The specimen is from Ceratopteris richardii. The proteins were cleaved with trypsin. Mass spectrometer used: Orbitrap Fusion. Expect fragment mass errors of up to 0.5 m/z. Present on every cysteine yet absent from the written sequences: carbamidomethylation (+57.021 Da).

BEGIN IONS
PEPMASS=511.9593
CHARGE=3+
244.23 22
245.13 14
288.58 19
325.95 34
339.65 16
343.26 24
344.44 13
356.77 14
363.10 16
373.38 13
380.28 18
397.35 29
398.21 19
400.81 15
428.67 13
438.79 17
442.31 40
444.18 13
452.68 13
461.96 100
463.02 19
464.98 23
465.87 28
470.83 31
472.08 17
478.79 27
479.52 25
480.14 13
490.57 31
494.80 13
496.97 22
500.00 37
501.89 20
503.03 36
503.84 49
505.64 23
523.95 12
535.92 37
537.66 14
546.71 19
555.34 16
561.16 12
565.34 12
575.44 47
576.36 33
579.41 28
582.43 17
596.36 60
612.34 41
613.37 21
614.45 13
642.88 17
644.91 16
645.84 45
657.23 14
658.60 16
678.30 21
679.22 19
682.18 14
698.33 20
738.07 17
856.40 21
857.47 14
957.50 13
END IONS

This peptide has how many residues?
15 residues in total.

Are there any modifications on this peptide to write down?
None to report.

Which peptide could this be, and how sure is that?
* LGHTGIVDEGLVVPK (99%)

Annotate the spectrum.
244.23  y_2
339.65  b_7++
343.26  y_3
397.35  b_8++
428.67  y_8++
442.31  y_4
461.96  b_9++
490.57  b_10++
546.71  b_11++
555.34  y_5
579.41  b_6
596.36  b_12++
612.34  y_6
613.37  y_6 iso1
645.84  b_13++
678.30  b_7
856.40  y_8
857.47  y_8 iso1